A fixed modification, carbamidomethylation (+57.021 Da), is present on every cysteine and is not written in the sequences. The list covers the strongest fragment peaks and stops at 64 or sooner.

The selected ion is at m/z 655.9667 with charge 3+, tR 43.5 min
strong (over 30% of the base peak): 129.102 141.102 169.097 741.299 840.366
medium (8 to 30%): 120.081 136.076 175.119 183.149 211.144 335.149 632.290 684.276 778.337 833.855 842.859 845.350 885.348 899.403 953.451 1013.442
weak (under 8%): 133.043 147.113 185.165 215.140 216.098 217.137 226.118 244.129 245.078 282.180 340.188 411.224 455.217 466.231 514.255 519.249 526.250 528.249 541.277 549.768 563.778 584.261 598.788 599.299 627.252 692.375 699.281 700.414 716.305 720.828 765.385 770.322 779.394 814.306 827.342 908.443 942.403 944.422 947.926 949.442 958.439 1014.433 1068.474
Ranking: {"APIEDEDDKIVGGYECR": "99%"}
Mods: only the fixed ones | Theoretical neutral mass: 1964.8786 Da | Bonds covered: 14 of 16 | Neutral mass: 1964.878 Da
Annotation:
- imm. C(cam), 133.043
- imm. Y, 136.076
- a2, 141.102
- b2, 169.097
- y1, 175.119
- int PI-CO, 183.149
- int PI, 211.144
- int DK, 244.129
- int ED, 245.078
- b3, 282.180
- y2, 335.149
- int PIE, 340.188
- b4, 411.224
- int PIED, 455.217
- b5, 526.250
- y9 2+, 541.277
- y10 2+, 598.788
- y4, 627.252
- y16 3+, 632.290
- y5, 684.276
- int PIEDED, 699.281
- y12 2+, 720.828
- y6, 741.299
- b7, 770.322
- y13 2+, 778.337
- y14-H2O 2+, 833.855
- y7, 840.366
- y14 2+, 842.859
- b8, 885.348
- y15 2+, 899.403
- y16 2+, 947.926
- y8, 953.451
- b9, 1013.442

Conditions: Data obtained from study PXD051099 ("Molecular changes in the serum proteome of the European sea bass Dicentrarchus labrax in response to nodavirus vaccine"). The sample derives from Dicentrarchus labrax. Sample conditions: material: blood serum. Enzyme: trypsin. Spectra were acquired on Orbitrap Exploris 480.